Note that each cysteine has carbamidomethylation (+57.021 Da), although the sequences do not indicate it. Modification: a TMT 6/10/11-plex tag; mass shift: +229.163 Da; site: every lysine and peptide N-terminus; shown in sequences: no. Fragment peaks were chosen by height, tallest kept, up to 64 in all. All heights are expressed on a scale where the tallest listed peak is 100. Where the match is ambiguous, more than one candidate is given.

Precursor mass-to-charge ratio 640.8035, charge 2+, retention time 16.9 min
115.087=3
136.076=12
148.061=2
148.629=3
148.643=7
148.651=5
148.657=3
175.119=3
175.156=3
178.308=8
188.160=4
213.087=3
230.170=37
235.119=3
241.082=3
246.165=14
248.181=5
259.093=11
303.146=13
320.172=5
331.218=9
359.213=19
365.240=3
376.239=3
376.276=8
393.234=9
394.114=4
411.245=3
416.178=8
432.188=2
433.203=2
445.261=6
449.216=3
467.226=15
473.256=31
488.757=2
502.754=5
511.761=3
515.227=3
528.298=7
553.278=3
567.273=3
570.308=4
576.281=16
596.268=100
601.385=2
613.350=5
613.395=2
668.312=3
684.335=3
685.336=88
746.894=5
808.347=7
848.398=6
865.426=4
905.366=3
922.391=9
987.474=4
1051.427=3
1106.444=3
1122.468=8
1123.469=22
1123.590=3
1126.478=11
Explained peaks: y(4) 596.268; b(4) 685.336; tag ion 230.170; b(2) 473.256; b(1) 359.213; imm Y 136.076; y(2)-H2O 259.093; a(1) 331.218; y(7) 922.391; y(3)-NH3 416.178; y(6) 808.347; a(2) 445.261; b(5) 848.398; b(6)++ 502.754; int(YR) 320.172; b(6)-NH3 987.474; b(3) 570.308; b(3)-NH3 553.278; y(7)-NH3 905.366; int(YRE) 449.216; int(PD) 213.087; b(4)-NH3 668.312; b(7)++ 567.273; y(3) 433.203; y(1) 148.061
Candidate peptides:
1) ENPDYREE (confidence 99%)
Mods: only the fixed ones
Elemental formula: C51[13C]4H82N13[15N]O21
Monoisotopic mass: 1279.5883 Da
Precursor error: +3.2 ppm
Matched intensity: 63%
Backbone bonds with an ion: 7 of 7
Residues whose order the peaks leave open: none

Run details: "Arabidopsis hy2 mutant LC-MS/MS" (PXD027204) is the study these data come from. The sample was taken from Arabidopsis thaliana. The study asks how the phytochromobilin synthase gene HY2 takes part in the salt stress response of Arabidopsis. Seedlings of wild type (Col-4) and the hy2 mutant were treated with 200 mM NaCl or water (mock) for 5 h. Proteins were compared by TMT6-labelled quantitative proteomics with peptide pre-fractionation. Enzyme: trypsin. Instrument = Orbitrap Fusion Lumos; fragmentation = HCD.